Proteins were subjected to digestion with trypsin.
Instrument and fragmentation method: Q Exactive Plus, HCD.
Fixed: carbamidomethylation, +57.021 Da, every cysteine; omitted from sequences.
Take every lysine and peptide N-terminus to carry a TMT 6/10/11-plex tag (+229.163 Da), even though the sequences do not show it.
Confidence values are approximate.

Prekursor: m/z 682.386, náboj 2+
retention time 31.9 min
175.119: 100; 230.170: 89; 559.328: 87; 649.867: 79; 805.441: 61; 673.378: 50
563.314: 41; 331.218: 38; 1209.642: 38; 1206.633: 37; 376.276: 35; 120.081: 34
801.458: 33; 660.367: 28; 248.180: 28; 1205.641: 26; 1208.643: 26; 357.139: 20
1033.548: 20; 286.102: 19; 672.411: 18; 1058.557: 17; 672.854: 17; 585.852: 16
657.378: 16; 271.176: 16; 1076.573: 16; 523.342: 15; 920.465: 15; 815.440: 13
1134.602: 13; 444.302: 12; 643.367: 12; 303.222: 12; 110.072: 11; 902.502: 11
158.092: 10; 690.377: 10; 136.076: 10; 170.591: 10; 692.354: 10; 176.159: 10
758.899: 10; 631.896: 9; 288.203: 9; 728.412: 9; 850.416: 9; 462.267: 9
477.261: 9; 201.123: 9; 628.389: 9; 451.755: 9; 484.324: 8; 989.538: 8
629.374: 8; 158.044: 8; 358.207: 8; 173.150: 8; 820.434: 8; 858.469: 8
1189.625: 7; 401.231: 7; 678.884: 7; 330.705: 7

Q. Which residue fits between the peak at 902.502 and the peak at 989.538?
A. Peak-to-peak difference 87.036; matches serine (S), residue mass 87.032.

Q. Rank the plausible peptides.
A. TIDLETSSIR
Match probability: 99%

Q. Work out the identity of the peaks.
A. 158.092 (y1-NH3) | 175.119 (y1) | 201.123 (SI internal) | 230.170 (intact tag) | 271.176 (y2-NH3) | 288.203 (y2) | 303.222 (a1) | 331.218 (b1) | 358.207 (y3-NH3) | 444.302 (b2) | 462.267 (y4) | 559.328 (b3) | 563.314 (y5) | 672.411 (b4) | 673.378 (precursor-H2O²⁺) | 692.354 (y6) | 801.458 (b5) | 805.441 (y7) | 902.502 (b6) | 920.465 (y8) | 989.538 (b7) | 1033.548 (y9) | 1058.557 (b8-H2O) | 1076.573 (b8)

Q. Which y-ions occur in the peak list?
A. y1, y2, y4, y5, y6, y7, y8 and y9.